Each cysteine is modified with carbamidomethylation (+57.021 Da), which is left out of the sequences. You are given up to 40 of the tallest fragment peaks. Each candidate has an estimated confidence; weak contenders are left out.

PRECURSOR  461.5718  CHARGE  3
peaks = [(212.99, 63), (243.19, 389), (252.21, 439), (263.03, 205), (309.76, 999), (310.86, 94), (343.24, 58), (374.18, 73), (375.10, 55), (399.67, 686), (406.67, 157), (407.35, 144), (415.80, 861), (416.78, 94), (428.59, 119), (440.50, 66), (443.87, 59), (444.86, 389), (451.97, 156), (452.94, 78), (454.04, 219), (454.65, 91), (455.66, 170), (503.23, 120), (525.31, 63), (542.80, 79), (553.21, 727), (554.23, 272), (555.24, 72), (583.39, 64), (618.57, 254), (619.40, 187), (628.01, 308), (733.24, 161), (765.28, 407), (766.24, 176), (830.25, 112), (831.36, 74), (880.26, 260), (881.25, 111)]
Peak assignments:
252.21  y4^2
309.76  y5^2
343.24  b3
374.18  y3
399.67  y10^3
406.67  y7-18^2
415.80  y7^2
440.50  b8^2
455.66  precursor-18^3
503.23  y4
525.31  a5
553.21  b5
554.23  b5 isotope
583.39  b10^2
618.57  b11^2
733.24  y6
765.28  b7
766.24  b7 isotope
830.25  y7
831.36  y7 isotope
880.26  b8
881.25  b8 isotope
Candidate sequences:
* ADRPIPDDERAK (prob. 0.99)
Monoisotopic mass: 1381.6950 Da
Explained intensity: 69%
Cleavages seen: 9 of 11
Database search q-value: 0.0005
From protein: CTP synthase (pyrG, B2U9C0)
Location: 216-227
Neutral mass: 1381.694 Da
Residues the ladder does not order: A1-D2, P4-I5

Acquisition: Cleavage enzyme: trypsin. What were the spectra measured on? LTQ Orbitrap. Expect fragment mass errors of up to 0.5 m/z.